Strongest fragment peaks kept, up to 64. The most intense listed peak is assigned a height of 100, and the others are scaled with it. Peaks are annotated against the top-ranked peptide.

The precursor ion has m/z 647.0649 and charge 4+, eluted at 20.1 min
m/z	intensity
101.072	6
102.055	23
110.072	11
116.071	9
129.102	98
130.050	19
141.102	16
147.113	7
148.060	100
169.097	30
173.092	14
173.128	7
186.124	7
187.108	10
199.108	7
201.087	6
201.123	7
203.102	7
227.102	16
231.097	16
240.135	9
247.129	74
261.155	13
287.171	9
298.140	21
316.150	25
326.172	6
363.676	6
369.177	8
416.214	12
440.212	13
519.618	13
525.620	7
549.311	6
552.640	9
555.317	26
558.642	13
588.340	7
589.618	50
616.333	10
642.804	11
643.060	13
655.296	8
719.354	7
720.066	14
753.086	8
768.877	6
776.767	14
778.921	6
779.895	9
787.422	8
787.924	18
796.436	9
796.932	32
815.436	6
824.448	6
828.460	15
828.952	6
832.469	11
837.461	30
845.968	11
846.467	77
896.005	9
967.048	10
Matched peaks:
Q immonium: 101.072
E immonium: 102.055
H immonium: 110.072
y1-H2O: 129.102
y1: 147.113
y2: 261.155
prec-NH3++++: 642.804
prec-NH3++++ isotope: 643.060
y17+++: 655.296
y14++: 779.895
Candidate sequences:
* KVQHEM(ox)EEAQERADIAESQVNK - 60%
Precursor neutral mass: 2584.230 Da

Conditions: Sample source (organism): Siniperca chuatsi. Experimental condition: material: fermented fish (Chouguiyu); treatment: spontaneous fermentation; time: 8 days fermentation; extract: peptide extract (0.01 M HCl, ethanol deproteinised). No protease step here; the peptides were measured undigested. Acquisition details: instrument Q Exactive HF, fragmentation HCD.